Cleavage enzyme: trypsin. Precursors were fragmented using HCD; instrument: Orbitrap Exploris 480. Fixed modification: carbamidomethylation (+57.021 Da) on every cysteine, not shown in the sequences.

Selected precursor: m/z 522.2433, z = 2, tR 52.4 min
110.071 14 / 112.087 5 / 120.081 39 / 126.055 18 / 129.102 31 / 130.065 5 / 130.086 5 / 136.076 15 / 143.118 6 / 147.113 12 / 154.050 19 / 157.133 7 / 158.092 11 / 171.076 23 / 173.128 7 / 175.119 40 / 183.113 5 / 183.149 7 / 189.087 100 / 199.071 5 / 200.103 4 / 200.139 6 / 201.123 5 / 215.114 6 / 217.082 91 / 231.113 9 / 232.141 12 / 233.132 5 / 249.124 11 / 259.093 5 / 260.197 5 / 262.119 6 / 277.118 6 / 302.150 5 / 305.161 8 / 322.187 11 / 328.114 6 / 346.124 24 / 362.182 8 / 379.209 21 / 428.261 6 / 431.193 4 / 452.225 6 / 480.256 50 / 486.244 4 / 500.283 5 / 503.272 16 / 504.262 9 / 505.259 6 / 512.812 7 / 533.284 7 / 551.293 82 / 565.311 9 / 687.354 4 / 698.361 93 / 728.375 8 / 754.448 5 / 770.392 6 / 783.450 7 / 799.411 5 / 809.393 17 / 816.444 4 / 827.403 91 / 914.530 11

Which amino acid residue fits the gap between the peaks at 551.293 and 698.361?
The observed gap, 147.068, agrees with the residue mass of phenylalanine (F), 147.068.

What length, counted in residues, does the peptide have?
Length: 9 residues.

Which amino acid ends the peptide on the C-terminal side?
R (arginine).

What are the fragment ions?
immonium R-17 at 112.087, immonium F at 120.081, y1-17 at 158.092, y1 at 175.119, a2 at 189.087, b2-18 at 199.071, y2-17 at 215.114, b2 at 217.082, int(TF-18) at 231.113, y2 at 232.141, int(TF) at 249.124, int(EE) at 259.093, int(EF) at 277.118, b3-18 at 328.114, b3 at 346.124, y3-17 at 362.182, y3 at 379.209, y4 at 480.256, y5-18 at 533.284, y5 at 551.293, y6 at 698.361, y7-18 at 809.393, y7 at 827.403

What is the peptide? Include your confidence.
SEEFATFGR 99%

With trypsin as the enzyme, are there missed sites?
There are none.